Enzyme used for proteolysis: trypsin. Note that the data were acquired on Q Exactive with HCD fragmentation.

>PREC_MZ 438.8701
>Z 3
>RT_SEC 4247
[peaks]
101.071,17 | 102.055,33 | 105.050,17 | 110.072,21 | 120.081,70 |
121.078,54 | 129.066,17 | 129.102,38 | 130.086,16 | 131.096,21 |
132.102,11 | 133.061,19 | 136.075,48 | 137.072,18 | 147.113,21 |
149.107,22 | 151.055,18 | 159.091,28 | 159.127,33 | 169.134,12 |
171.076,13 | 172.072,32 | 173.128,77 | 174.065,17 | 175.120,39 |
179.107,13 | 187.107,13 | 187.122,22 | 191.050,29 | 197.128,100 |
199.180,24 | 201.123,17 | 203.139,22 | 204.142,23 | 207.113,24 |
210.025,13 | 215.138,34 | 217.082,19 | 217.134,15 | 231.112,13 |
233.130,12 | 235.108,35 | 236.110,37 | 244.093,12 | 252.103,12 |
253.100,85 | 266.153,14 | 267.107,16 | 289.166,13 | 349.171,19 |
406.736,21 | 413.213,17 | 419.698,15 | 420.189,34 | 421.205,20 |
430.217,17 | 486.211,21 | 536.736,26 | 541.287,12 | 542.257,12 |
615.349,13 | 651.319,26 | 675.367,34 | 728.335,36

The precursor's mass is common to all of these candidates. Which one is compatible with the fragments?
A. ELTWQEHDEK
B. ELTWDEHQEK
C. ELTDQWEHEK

Option: C; peptide: ELTDQWEHEK.

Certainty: almost certain
Fragment annotation: 147.113 (y1+), 413.213 (y3+), 207.113 (y3++), 542.257 (y4+), 728.335 (y5+), 486.211 (y7++), 536.736 (y8++), 129.102 (y1-H2O+), 130.086 (y1-NH3+), 419.698 (y6-H2O++), 420.189 (y6-NH3++), 102.055 (a1+), 215.138 (a2+), 101.071 (Imm-Q), 110.072 (Imm-H), 159.091 (Imm-W)